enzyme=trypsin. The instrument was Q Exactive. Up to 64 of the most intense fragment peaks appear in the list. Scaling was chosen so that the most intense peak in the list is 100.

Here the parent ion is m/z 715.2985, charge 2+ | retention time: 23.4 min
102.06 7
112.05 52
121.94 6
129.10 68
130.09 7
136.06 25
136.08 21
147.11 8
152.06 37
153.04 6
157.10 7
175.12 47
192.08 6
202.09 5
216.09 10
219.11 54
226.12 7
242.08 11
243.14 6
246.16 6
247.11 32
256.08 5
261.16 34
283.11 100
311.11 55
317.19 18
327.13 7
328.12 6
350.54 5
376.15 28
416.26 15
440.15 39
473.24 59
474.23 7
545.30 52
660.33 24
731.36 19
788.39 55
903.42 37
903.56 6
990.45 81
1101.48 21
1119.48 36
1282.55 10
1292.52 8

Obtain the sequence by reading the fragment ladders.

The precursor has m/z 715.2985 and charge 2+, which gives a neutral mass of 1428.582 Da.

y series from the C-terminal end, starting value H2O + H+ (19.018):
y1 175.12: +156.10 = R
y2 246.16: +71.04 = A
y3 317.19: +71.03 = A
y4 416.26: +99.07 = V
y5 545.30: +129.04 = E
y6 660.33: +115.03 = D
y 788.39: +128.06 = possibly Q, or A + G
y 903.42: +115.03 = D
y 990.45: +87.03 = S
y 1119.48: +129.03 = E
y 1282.55: +163.07 = Y
What is left from the last y ion to MH+: 147.04 = M(+15.99)

b series, N-terminal residue first, counted from a proton (1.007):
b2 311.11: +310.10 = possibly M(+15.99) + Y
b3 440.15: +129.04 = E

From these steps alone: M(+15.99)YESD{128.06}DEVAAR.

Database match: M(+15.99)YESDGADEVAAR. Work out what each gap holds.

Gap 128.06 -> GA (128.059)
The peptide's calculated mass is 1428.583 Da.

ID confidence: 0.99
Annotated peaks: y1 at 175.12, y2 at 246.16, y3 at 317.19, y4 at 416.26, y5 at 545.30, y6 at 660.33, y8 at 788.39, y9 at 903.42, y10 at 990.45, y11 at 1119.48, y12 at 1282.55, b2 at 311.11, b3 at 440.15, y11-H2O at 1101.48, b2-CH4SO at 247.11, b3-CH4SO at 376.15, a2 at 283.11, Imm-E at 102.06, Imm-Y at 136.08